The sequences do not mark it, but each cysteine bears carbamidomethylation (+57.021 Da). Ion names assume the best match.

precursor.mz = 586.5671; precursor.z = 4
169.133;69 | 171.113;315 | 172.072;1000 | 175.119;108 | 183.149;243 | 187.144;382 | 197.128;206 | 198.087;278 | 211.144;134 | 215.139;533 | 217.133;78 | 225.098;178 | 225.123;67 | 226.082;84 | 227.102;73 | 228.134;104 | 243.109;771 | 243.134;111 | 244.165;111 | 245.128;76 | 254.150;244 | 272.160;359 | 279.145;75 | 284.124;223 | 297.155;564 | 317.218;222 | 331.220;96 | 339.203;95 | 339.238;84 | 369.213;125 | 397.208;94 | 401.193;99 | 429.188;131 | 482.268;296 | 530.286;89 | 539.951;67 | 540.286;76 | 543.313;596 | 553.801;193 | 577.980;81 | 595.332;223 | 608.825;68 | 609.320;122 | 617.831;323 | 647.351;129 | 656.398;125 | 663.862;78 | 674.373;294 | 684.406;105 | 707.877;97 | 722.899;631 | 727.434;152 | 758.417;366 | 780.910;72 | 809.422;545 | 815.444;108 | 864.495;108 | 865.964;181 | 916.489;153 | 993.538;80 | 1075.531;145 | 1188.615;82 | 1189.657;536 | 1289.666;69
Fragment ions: 317.218: y3 +GIK, 543.313: y5 +PE, 272.160: y5++, 656.398: y6 +L, 727.434: y7 +A, 864.495: y8 +H, 993.538: y9 +E, 1189.657: y11 +PV, 595.332: y11++, 663.862: y12++ +H, 780.910: y14++ +FS, 809.422: y15++ +G, 539.951: y15+++, 865.964: y16++ +L, 916.489: y17++ +T, 172.072: b2 +GN, 243.109: b3 +A, 225.098: b3-H2O, 226.082: b3-NH3, 169.133: internal-PV-CO, 171.113: internal-AV, 183.149: internal-LP-CO, 187.144: internal-LT-CO, 197.128: internal-PV, 211.144: internal-LP, 215.139: internal-LT, 227.102: internal-PE, 228.134: internal-AVG, 284.124: internal-PEG, 397.208: internal-LPEG, 429.188: internal-GFSH, 647.351: internal-PVEHAL, 540.286: y15+++ isotope
Match: GNAVGLTLGFSHPVEHALPEGIK - firm
Modified residues: none | Chemical formula: C106H167N29O31 | Monoisotopic mass: 2342.2383 Da | Mass error: +0.4 ppm | Bond coverage: 14 of 22 | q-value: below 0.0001 | Observed mass: 2342.239 Da | Order not shown by the fragments: G1-N2, V4-L6, F10-S11, P13-V14, P19-E20, G21-K23

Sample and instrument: The sample was sourced from Aliivibrio salmonicida LFI1238. Digestion: trypsin. Note that the data were acquired on Q Exactive with HCD fragmentation.